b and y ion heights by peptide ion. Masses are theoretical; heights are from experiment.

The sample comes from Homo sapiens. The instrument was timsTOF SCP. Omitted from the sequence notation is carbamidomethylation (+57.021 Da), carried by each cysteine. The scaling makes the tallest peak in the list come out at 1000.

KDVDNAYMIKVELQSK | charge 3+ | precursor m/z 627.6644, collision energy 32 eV
937.4084;289 b(8)
876.9455;800 y(15)^2
831.4935;185 y(7)
824.4242;859 b(14)^2
806.3679;652 b(7)
712.3843;74 y(12)^2
703.3985;259 y(6)
643.3046;355 b(6)
604.3301;941 y(5)
572.2675;415 b(5)
475.2875;593 y(4)
472.7924;1000 y(8)^2
362.2034;859 y(3)

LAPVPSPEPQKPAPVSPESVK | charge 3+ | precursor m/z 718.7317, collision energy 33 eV
1010.5517;543 y(10)
985.5333;1000 y(19)^2
888.4825;200 b(9)
887.4727;990 y(17)^2
846.9696;962 b(17)^2
682.3826;952 y(13)^2
381.2496;724 b(4)
333.2133;962 y(3)

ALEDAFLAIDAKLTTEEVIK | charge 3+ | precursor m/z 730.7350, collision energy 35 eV
1430.8101;188 y(13)
1060.0803;729 y(19)^2
1003.5383;353 y(18)^2
939.0170;714 y(17)^2
932.5299;699 y(8)
881.5035;925 y(16)^2
845.9849;970 y(15)^2
772.4507;466 y(14)^2
760.3876;586 b(7)
718.3981;406 y(6)
715.9087;1000 y(13)^2
647.3035;631 b(6)
623.8481;466 y(11)^2
429.1980;729 b(4)
314.1711;790 b(3)

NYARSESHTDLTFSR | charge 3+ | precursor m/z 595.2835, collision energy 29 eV
945.4173;703 b(8)
839.4258;322 y(7)
808.3584;405 b(7)
738.3781;512 y(6)
721.3264;281 b(6)
640.2993;248 y(11)^2
637.7916;678 b(11)^2
623.3511;777 y(5)
581.2496;1000 b(10)^2
523.7361;579 b(9)^2
510.2671;438 y(4)
488.7460;661 y(8)^2
473.2123;165 b(8)^2
409.2194;686 y(3)

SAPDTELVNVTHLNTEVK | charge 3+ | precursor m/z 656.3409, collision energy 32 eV
1253.6848;217 y(11)
1154.6165;421 y(10)
1040.5735;237 y(9)
941.5051;960 y(8)
904.9731;665 y(16)^2
856.4467;599 y(15)^2
840.4574;612 y(7)
798.9332;829 y(14)^2
748.4094;1000 y(13)^2
714.3304;526 b(7)
703.3985;316 y(6)
683.8881;467 y(12)^2
627.3461;342 y(11)^2
601.2464;408 b(6)
590.3144;671 y(5)
577.8118;467 y(10)^2
476.2715;533 y(4)
471.2562;730 y(8)^2
420.7323;638 y(7)^2
246.1812;803 y(2)